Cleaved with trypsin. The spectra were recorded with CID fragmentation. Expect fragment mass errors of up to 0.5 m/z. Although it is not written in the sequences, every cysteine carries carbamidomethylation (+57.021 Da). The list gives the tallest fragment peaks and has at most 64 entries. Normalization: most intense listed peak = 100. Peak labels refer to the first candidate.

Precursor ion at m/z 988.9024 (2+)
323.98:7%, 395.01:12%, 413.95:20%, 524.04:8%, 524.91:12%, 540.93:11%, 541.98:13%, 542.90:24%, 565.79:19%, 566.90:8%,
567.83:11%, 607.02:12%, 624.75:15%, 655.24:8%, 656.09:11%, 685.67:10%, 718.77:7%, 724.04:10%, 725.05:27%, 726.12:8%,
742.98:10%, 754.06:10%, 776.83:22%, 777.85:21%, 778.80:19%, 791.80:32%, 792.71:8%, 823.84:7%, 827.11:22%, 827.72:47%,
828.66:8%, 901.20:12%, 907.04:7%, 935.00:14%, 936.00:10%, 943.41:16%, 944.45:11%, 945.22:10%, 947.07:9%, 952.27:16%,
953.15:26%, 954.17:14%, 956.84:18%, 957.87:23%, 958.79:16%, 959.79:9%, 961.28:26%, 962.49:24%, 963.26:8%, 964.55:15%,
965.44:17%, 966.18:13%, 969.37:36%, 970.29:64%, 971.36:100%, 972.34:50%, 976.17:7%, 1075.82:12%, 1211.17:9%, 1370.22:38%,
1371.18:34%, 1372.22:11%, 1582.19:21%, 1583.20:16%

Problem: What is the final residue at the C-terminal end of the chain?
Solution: K = lysine.

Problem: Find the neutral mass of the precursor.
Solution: 1975.790 Da = 2 × (m/z − 1.00728).

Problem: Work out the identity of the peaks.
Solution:
754.06  y7
901.20  y8 +F
1370.22  y12
685.67  y12++
742.98  y13++ +D
1582.19  y14 +P
791.80  y14++
827.72  y15++ +A
907.04  y16++ +C
323.98  b2 +YC
395.01  b3 +A
607.02  b5 +PD
961.28  b8 +PEQ
1371.18  y12 13C
1583.20  y14 13C

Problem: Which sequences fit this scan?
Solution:
#1 YCAPDPEQDFSQGYDGK, probability 99%

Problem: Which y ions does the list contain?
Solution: y7, y8, y12, y13, y14, y15 and y16.

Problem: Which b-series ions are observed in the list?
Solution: b2, b3, b5 and b8.